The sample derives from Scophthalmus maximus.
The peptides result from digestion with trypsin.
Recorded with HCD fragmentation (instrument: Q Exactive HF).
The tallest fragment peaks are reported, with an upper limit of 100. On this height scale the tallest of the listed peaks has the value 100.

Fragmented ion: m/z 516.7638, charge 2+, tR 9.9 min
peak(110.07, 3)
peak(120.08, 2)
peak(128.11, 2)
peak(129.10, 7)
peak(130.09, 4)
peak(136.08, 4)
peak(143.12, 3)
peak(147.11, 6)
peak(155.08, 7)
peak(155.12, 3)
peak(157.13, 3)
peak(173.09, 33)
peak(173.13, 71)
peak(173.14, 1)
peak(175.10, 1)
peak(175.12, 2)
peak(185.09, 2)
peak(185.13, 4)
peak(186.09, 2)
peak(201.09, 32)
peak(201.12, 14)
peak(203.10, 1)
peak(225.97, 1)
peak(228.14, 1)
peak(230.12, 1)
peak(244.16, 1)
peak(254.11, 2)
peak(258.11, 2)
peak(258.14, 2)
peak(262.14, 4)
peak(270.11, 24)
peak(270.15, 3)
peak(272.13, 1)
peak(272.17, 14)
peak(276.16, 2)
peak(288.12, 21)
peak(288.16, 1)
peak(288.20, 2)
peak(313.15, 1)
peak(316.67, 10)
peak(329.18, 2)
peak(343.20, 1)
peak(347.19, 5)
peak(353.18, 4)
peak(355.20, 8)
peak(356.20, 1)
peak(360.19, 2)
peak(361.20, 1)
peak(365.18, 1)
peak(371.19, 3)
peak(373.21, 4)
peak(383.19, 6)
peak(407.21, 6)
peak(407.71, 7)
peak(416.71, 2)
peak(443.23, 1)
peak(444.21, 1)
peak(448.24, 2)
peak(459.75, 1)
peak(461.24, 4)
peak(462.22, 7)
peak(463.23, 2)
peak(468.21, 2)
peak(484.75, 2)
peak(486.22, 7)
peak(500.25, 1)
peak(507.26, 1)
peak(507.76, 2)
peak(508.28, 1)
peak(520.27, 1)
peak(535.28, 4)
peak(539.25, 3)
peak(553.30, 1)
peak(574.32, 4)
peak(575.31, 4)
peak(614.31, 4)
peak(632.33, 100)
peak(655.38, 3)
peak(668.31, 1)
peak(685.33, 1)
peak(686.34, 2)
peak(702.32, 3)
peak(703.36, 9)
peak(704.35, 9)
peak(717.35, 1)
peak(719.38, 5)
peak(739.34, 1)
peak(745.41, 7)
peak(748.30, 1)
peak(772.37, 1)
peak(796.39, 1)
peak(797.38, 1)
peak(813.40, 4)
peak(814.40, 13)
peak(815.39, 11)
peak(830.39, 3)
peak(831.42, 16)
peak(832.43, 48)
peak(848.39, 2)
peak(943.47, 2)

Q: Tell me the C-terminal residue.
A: K, lysine.

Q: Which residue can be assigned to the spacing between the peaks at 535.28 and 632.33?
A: The difference is 97.05, which corresponds to proline (P), residue mass 97.05.

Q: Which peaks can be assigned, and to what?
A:
129.10,y1-18
130.09,y1-17
147.11,y1
173.09,a2
173.13,int. SI-28
185.09,int. PS
201.09,b2
201.12,int. SI
262.14,y2
270.11,b3-18
288.12,b3
316.67,y6^2
343.20,y3-18
361.20,y3
371.19,int. PSSV
373.21,y7^2
383.19,b4-18
448.24,y4
486.22,int. PSSVD
507.76,parent-18^2
535.28,y5
614.31,y6-18
632.33,y6
745.41,y7
832.43,y8
943.47,y9-18

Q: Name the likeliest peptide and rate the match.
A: AESIPSSVDK - 0.99

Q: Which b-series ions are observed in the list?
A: b2 and b3.

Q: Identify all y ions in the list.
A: y1, y2, y3, y4, y5, y6, y7 and y8.

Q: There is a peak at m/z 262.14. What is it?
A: m/z 262.14 is assigned as y2, that is, the last 2 residues (DK), charge 1+.